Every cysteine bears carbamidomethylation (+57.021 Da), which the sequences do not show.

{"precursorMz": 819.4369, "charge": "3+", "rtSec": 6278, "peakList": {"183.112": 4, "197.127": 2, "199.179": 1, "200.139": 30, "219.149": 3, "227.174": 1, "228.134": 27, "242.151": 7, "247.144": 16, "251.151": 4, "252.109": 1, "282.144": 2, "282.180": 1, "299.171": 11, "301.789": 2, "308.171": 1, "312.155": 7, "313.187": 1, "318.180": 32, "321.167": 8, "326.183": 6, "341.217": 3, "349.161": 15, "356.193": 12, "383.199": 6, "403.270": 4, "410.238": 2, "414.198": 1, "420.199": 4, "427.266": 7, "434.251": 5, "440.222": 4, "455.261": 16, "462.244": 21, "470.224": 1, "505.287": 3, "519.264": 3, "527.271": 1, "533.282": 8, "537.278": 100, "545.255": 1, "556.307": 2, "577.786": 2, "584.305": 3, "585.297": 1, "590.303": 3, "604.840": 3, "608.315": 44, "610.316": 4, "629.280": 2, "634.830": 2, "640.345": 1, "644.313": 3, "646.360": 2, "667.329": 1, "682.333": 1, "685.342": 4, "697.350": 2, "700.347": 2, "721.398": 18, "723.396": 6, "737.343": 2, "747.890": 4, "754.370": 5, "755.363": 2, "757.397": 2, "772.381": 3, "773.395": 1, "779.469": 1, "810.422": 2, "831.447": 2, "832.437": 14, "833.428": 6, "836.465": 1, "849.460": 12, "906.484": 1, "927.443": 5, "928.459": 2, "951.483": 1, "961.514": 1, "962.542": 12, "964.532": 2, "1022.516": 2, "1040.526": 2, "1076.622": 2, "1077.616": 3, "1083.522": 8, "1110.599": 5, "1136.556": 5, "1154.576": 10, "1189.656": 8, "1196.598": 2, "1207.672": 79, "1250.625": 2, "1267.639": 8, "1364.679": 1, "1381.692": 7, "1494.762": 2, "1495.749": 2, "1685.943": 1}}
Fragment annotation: 197.127 internal PV, 199.179 internal LL-CO, 200.139 a2, 227.174 internal LL, 228.134 b2, 242.151 internal LQ, 251.151 internal HL, 252.109 internal GGH, 282.144 b3-NH3, 282.180 internal LAP, 299.171 b3, 308.171 y3-H2O, 312.155 internal PVD, 313.187 internal QLA, 326.183 y3, 341.217 internal LNL, 349.161 internal PGGH, 356.193 b4, 383.199 y4, 410.238 internal QLAP, 414.198 internal DALN, 427.266 a5, 440.222 y5, 455.261 b5, 462.244 internal PGGHL, 537.278 y6, 556.307 a6, 584.305 b6, 608.315 y7, 610.316 internal PVDALN, 685.342 b7, 721.398 y8, 754.370 b8-H2O, 755.363 b8-NH3, 772.381 b8, 832.437 y9-NH3, 849.460 y9, 951.483 b10-NH3, 962.542 y10, 1083.522 b11, 1136.556 b12-H2O, 1154.576 b12, 1189.656 y12, 1250.625 b13-NH3, 1267.639 b13, 1364.679 b14-NH3, 1381.692 b14, 1494.762 b15
ID: NIAGVETSPVDALNLLQLAPGGHLG
P(correct): 90%
Also possible: n/a
Mods: none
Elemental formula: C108H178N30O35
Mass error: -7.4 ppm
Explained intensity: 65%
Backbone bonds with an ion: 19 of 24
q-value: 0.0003
Order taken from the database: N1-I2, P9-D11, H23-G25

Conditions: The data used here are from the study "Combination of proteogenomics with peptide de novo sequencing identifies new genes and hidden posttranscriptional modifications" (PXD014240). Taxonomy: Sordaria macrospora. Experimental condition: strain: R19027 (wild type); genotype: wild type; genome: PRJNA391581; material: mycelium; time: 7 days; medium: BMM liquid medium; method: trypsin digestion, pH 8. Protease used: trypsin.